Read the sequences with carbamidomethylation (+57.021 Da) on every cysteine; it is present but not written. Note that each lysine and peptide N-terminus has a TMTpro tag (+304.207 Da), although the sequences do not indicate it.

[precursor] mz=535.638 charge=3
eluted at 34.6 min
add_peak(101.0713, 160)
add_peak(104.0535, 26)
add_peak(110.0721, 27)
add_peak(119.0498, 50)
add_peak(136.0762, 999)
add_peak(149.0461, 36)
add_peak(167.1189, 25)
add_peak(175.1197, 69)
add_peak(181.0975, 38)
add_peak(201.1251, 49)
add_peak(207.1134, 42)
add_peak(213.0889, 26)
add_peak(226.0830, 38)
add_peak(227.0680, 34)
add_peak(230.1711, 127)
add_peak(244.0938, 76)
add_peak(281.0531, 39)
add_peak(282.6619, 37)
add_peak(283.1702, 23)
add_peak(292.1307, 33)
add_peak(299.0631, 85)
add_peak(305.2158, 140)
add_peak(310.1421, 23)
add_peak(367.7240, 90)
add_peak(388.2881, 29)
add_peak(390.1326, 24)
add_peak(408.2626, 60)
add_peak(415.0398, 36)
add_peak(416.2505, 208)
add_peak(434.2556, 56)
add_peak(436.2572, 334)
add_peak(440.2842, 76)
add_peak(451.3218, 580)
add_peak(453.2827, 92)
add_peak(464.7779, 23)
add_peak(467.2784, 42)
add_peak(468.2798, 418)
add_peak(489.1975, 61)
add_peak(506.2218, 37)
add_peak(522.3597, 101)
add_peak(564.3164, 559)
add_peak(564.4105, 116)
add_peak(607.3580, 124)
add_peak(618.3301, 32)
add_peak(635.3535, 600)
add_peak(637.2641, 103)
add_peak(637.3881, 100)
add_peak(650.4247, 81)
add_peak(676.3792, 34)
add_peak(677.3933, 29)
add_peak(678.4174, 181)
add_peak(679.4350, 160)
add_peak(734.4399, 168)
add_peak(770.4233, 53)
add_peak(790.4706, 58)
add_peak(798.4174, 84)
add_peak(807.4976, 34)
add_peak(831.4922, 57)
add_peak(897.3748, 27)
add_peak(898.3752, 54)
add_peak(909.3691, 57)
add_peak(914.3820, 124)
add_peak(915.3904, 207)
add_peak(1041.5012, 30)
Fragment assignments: 451.32 -> y1 +K; 564.41 -> y2 +I; 679.44 -> y3 +D; 807.50 -> y4 +Q; 436.26 -> b1 +M; 564.32 -> b2 +Q; 635.35 -> b3 +A; 798.42 -> b4 +Y; 1041.50 -> b6 +QD; 790.47 -> y4-NH3; 618.33 -> b3-NH3; 408.26 -> a1; 607.36 -> a3; 770.42 -> a4; 244.09 -> int QD; 292.13 -> int YQ; 101.07 -> imm. Q; 104.05 -> imm. M; 136.08 -> imm. Y; 305.22 -> tag ion
Proposed peptide: MQAYQDIK
Confidence: very high
Runners-up: none found
Elemental formula: C59[13C]14H119N13[15N]4O20S; Calculated monoisotopic mass: 1603.8889 Da; Matched intensity: 56%; Bond coverage: 7 of 7; Protein: Neuronal membrane glycoprotein M6-b (Gpm6b, P35803); Residues: 299-306; Protein's organism: Mus musculus

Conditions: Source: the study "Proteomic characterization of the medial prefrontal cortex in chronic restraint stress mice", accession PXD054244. The sample is from Mus musculus. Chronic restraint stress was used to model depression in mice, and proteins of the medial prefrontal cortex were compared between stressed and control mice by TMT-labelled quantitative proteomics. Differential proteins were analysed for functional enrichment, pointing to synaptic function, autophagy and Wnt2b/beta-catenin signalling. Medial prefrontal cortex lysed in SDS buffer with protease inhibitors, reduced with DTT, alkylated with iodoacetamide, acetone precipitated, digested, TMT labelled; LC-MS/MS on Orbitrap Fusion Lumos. Recorded for this sample: material: medial prefrontal cortex. The protease here was trypsin. Acquisition instrument: Orbitrap Fusion Lumos.